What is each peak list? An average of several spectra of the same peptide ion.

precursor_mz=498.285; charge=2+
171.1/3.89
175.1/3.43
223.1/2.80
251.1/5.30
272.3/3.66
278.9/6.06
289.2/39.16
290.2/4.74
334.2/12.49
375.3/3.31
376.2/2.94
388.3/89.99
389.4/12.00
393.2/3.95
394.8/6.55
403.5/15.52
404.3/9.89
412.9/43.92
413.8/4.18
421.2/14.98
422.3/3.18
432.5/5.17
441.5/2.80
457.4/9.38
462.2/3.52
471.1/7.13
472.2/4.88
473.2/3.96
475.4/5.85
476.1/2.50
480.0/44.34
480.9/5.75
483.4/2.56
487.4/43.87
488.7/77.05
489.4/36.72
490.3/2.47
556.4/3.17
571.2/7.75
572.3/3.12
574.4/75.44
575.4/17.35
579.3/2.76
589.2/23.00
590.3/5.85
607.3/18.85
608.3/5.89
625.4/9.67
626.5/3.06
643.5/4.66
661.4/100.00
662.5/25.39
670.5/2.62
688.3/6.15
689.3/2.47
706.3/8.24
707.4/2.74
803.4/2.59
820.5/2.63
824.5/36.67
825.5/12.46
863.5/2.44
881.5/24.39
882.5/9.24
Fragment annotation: 388.3 is y3, 487.4 is y4, 574.4 is y5, 824.5 is y7, 412.9 is y7++, 881.5 is y8, 422.3 is b4, 556.4 is y5-H2O, 670.5 is y6-NH3, 863.5 is y8-H2O, 489.4 is p-H2O++, 389.4 is y3 13C, 575.4 is y5 13C, 825.5 is y7 13C, 882.5 is y8 13C
Best hit: NGHLSVLQK
Estimated probability: 95%
Modifications: none
Matched intensity: 43%
Cleavages seen: 5 of 8
Residues whose order the peaks leave open: H3-L4, L7-K9

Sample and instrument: The biological material was derived from Gallus gallus. Fragmentation: CID. Fragment m/z values are accurate only to about 0.5.